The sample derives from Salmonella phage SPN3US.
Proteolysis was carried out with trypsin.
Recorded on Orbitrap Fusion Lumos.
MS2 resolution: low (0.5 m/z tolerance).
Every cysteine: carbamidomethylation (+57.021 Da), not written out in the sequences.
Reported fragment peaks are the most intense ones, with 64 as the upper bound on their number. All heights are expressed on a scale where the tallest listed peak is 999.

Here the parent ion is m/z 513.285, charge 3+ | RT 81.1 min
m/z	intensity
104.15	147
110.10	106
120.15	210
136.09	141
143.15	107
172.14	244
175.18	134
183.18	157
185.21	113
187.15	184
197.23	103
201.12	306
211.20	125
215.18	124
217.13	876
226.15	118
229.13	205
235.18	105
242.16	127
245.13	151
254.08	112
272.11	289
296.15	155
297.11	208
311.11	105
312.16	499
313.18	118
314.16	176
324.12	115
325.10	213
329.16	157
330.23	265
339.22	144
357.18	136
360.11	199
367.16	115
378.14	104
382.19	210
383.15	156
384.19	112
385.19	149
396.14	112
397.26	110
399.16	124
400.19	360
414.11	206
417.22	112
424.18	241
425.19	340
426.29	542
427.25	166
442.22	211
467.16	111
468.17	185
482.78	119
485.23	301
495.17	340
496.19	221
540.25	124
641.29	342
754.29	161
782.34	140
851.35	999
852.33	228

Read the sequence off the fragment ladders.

Since the precursor at m/z 513.285 has charge 3+, its neutral mass is 1536.833 Da.

Here is the y series, read from the C-terminus and starting from water plus a proton (19.018):
y1 175.18: +156.16 = R
y2 312.16: +136.98 = H
y3 425.19: +113.03 = L/I
y4 540.25: +115.06 = D
y5 641.29: +101.04 = T
y6 754.29: +113.00 = L/I
y7 851.35: +97.06 = P
From the last y ion to the whole peptide (MH+): 686.49 = an unread stretch

b-ion series, N-terminus onward, starting at 1.007 (a proton):
b2 245.13: +244.12 = a gap consistent with D + E, or F + P, or L/I + M, or M(+15.99) + P
b3 360.11: +114.98 = D

Between the cleavages of b 360.11 and y 851.35, by the precursor mass: 327.39 = an unread stretch

Putting the steps together: (244.12 Da)D(327.39 Da)PLTDLHR. This is not a full sequence. Any L could be I.

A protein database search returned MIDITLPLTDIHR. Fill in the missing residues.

Gap 244.12 -> MI (244.125)
Gap 327.39 -> ITL (327.216)
Calculated mass 1536.833 Da; observed 1536.833 Da.

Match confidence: confident, 99%
Marked peaks: imm(H) 110.10 | y1+ 175.18 | a2+ 217.13 | b2+ 245.13 | y2+ 312.16 | b3+ 360.11 | y6++ 378.14 | y3+ 425.19 | y7++ 426.29 | y8++ 482.78 | y4+ 540.25 | y5+ 641.29 | y6+ 754.29 | y7+ 851.35 | y7+ isotope 852.33